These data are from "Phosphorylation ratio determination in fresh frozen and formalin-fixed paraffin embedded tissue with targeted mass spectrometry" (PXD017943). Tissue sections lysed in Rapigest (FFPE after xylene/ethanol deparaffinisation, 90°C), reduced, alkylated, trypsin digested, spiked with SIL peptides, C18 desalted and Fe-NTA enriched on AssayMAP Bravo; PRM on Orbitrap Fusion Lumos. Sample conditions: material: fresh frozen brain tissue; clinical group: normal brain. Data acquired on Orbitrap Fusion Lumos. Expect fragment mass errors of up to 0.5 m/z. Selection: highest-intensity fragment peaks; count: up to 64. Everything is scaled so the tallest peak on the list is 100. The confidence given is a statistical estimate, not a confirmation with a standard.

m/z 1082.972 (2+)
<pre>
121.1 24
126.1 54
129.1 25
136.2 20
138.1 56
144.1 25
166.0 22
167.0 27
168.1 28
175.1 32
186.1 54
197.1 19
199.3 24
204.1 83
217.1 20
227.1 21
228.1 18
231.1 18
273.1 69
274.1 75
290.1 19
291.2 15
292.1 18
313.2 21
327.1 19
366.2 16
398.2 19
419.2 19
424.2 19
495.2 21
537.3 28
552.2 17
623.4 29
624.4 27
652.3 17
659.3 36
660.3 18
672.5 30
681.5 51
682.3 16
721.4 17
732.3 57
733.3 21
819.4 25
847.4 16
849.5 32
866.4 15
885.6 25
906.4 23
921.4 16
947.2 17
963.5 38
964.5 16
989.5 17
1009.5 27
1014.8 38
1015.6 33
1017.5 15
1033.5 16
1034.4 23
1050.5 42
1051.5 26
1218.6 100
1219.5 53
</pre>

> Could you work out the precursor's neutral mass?
Result 2163.929 Da; calc: (m/z − 1.00728) × 2.

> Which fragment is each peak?
y12: 1218.6
y2-NH3: 273.1
y6: 732.3
y12 M+1: 1219.5
y10: 1050.5
y9: 963.5
b9-H3PO4: 849.5
y1: 175.1
b6-H2O: 537.3
y10 M+1: 1051.5
y7 or b8: 819.4
y18-H3PO4++: 885.6
a2: 199.3
y8: 906.4
b2: 227.1
y6 M+1: 733.3
a5: 398.2
y3: 419.2
y2: 290.1
b8-H3PO4: 721.4
y10-NH3: 1033.5
y9 M+1: 964.5
b11-H3PO4 or y20-H2O++: 1017.5

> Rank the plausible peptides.
LIAGAES(+79.97)PQPASGSSPSEEDR, 99%

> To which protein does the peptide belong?
Protein kinase C epsilon type (PRKCE, Q02156), residues 323 to 343.